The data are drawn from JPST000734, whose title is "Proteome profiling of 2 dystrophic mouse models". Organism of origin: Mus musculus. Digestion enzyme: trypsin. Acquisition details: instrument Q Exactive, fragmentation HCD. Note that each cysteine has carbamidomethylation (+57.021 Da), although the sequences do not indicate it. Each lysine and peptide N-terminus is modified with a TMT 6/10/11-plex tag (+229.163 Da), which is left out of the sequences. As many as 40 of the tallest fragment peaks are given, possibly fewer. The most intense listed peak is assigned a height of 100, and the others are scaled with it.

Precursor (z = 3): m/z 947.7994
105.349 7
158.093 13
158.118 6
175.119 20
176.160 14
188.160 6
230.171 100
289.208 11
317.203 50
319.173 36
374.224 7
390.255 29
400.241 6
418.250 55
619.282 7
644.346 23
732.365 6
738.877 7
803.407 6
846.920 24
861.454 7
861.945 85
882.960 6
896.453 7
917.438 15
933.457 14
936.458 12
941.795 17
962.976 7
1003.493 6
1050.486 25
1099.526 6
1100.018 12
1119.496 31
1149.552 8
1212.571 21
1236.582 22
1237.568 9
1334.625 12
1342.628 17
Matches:
1) STPESGESDKESVGSSSLGNEGSR: firm
Mods: only the fixed ones; Chemical formula: C108[13C]8H191N31[15N]2O49; Theoretical neutral mass: 2840.3677 Da; Backbone bonds with an ion: 13 of 23; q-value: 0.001; Protein match: OTU domain-containing protein 7B (Otud7b, B2RUR8); Protein's organism: Mus musculus; Measured neutral mass: 2840.376 Da; Order taken from the database: P3-E4, S5-E7, S8-D9, G14-S17, G19-E21, G22-S23
Marked peaks:
| m/z | ion |
|---|---|
| 158.09 | y1-NH3 |
| 175.12 | y1 |
| 230.17 | whole tag |
| 289.21 | a1 |
| 317.20 | b1 |
| 319.17 | y3 |
| 390.26 | a2 |
| 400.24 | b2-H2O |
| 418.25 | b2 |
| 619.28 | y6 |
| 644.35 | b4 |
| 732.37 | y7 |
| 738.88 | b10++ |
| 803.41 | b11++ |
| 846.92 | b12++ |
| 861.95 | y15++ |
| 896.45 | b13++ |
| 917.44 | b7 |
| 941.80 | precursor-H2O+++ |
| 962.98 | y17++ |
| 1003.49 | b16-NH3++ |
| 1050.49 | y11 |
| 1099.53 | y20++ |
| 1100.02 | y20++ iso1 |
| 1119.50 | b9 |
| 1149.55 | y12 |
| 1212.57 | y22++ |
| 1236.58 | y13 |